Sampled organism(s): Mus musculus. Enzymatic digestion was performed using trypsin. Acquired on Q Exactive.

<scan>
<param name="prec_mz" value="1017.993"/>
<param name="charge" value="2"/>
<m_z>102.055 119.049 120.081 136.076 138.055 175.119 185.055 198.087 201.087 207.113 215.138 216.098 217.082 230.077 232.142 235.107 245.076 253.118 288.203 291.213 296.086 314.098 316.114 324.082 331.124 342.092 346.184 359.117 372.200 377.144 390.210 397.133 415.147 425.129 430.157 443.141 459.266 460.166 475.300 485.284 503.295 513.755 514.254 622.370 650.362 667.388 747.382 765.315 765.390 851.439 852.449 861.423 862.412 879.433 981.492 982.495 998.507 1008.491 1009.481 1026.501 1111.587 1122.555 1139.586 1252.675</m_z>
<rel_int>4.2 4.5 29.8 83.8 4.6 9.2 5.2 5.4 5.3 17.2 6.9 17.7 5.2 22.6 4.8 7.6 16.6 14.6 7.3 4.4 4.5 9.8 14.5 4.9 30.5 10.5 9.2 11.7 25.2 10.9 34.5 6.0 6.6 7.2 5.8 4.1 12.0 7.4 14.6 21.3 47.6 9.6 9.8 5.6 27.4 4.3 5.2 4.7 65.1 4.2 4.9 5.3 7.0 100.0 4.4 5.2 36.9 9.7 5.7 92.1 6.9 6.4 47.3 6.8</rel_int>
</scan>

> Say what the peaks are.
879.433: b7; 1026.501: b8; 136.076: Y immonium; 765.390: b6; 503.295: b4; 1139.586: b9; 998.507: a8; 390.210: b3; 331.124: internal TND; 120.081: F immonium; 650.362: b5; 372.200: b3-H2O; 230.077: internal DN; 485.284: b4-H2O; 216.098: internal TN; 245.076: internal DE; 475.300: a4; 253.118: y2; 316.114: internal DEA; 359.117: internal NDE; 377.144: internal FDN; 1008.491: b8-H2O; 235.107: y2-H2O; 460.166: internal TNDE; 862.412: b7-NH3; 215.138: internal TI; 1111.587: a9; 1252.675: b10; 1122.555: b9-NH3; 430.157: internal NDEA; 1009.481: y9; 622.370: a5; 198.087: internal TN-H2O; 861.423: b7-H2O; 201.087: internal EA; 217.082: internal DE-CO; 747.382: b6-H2O; 232.142: b1; 851.439: a7; 102.055: E immonium

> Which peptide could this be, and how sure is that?
(itraq4)-SGTIFDNFLITNDEAYA
Estimated confidence: 0.99

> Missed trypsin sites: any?
No.

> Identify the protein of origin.
Calreticulin (Calr, P14211), residues 323 to 339.

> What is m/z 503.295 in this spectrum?
Peak m/z 503.295 -> b4: the first 4 residues (SGTI), charge 1+.

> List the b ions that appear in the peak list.
b1, b3, b4, b5, b6, b7, b8, b9 and b10.